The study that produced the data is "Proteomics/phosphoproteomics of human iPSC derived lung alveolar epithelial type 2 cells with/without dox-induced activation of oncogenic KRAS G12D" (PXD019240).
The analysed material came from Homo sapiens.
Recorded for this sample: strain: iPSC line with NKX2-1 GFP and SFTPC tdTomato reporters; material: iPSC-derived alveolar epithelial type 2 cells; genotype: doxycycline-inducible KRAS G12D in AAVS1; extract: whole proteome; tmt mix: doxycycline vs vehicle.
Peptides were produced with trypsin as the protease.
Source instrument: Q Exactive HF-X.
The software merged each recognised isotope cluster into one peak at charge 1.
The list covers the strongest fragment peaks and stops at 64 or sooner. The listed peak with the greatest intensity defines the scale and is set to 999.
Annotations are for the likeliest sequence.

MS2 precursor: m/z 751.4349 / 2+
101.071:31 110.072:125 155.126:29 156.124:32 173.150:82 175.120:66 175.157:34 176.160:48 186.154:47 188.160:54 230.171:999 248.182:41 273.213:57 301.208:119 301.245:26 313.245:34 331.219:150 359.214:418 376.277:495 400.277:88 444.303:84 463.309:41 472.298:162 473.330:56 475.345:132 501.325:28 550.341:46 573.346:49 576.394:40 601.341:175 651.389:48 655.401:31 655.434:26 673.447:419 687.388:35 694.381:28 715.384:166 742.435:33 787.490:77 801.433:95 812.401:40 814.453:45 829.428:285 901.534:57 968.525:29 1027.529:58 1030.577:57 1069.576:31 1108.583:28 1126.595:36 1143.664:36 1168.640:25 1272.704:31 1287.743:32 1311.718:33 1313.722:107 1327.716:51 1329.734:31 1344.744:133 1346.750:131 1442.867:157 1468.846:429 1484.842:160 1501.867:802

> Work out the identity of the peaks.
{"intact tag": 230.171, "p": 1501.867, "y1": 376.277, "y4": 673.447, "b1": 359.214, "b5": 829.428, "b3": 601.341, "b4": 715.384, "b2": 472.298, "a1": 331.219, "y2": 475.345, "a5": 801.433, "a2": 444.303, "y5": 787.490, "b7": 1027.529, "y6": 901.534, "y7": 1030.577, "a3": 573.346, "y3": 576.394, "b5-17": 812.401, "b8": 1126.595, "y8": 1143.664, "a4": 687.388, "p-18^2": 742.435, "b8-18": 1108.583, "y4-18": 655.434}

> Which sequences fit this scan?
[TMT6plex]-EIENNPTVK[TMT6plex] (almost certain)

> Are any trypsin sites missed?
Missed sites: 0.